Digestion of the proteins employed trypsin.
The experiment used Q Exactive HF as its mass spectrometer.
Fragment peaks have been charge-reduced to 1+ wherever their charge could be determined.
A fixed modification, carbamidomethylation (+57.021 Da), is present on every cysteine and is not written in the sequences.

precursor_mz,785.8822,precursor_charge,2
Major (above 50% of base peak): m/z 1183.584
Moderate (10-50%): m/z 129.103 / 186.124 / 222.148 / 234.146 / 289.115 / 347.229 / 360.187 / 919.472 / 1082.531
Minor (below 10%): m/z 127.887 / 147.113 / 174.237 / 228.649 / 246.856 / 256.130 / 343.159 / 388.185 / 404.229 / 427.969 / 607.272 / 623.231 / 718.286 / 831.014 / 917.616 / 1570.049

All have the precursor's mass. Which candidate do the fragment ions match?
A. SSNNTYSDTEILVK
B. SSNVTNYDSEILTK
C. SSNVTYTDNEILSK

Option C. b and y ions that find a matching peak: 2 for A, 5 for B and 8 for C.

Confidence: almost certain
Marked peaks:
129.103: y1-18
147.113: y1
234.146: y2
289.115: b3
347.229: y3
360.187: a4
388.185: b4
919.472: y8
1082.531: y9
1183.584: y10